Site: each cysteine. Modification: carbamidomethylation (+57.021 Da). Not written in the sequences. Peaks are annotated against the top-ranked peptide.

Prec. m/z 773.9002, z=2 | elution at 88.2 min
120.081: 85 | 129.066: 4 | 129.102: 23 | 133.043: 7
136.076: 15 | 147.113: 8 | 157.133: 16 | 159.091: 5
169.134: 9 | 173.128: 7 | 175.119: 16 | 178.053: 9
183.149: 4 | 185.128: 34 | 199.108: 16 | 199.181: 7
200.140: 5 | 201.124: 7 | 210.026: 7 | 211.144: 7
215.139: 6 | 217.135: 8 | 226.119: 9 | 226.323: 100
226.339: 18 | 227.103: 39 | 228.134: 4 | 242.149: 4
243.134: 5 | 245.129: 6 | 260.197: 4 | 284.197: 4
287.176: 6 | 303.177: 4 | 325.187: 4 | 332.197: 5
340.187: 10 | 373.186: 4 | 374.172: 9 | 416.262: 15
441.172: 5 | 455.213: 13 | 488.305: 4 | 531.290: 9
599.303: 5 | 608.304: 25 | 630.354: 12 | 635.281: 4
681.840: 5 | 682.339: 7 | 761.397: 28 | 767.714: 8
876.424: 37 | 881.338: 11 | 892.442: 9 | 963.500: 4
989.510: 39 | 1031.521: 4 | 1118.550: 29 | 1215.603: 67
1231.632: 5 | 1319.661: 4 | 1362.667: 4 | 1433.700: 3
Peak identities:
120.081	imm. F
157.133	a2
175.119	y1
185.128	b2
199.108	int. PE-CO
215.139	int. EL-CO
217.135	int. FP-CO
227.103	int. PE
242.149	int. LQ
243.134	int. EL
245.129	int. FP
303.177	y2
332.197	b3
340.187	int. PEL
374.172	int. FPE
416.262	y3
455.213	int. PELD
531.290	y4
599.303	y10-H2O++
608.304	y10++
630.354	y5
681.840	y11++
682.339	y11++ M+1
761.397	y6
876.424	y7
989.510	y8
1118.550	y9
1215.603	y10
1362.667	y11
1433.700	y12
Leading candidate: IAFPELDMVDLQR (confidence 99%)
Modifications: none
Chemical formula: C69H111N17O21S
Theoretical neutral mass: 1545.7861 Da
Precursor mass error: -0.2 ppm
Bonds covered: 12 of 12
Protein match: Haloacid dehalogenase like hydrolase domain containing 5 (Hdhd5, D3ZQB6)
Measured neutral mass: 1545.786 Da

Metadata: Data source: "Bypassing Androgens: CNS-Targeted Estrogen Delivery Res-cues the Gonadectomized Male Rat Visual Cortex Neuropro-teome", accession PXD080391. Organism(s): Rattus norvegicus. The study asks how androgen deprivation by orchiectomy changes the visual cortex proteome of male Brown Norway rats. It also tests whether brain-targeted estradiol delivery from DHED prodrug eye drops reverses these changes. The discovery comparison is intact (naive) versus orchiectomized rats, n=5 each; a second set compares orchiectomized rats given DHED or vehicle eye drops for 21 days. The sample: strain: Brown Norway; material: visual cortex. Proteins were cut into peptides with trypsin. The instrument was Orbitrap Exploris 480.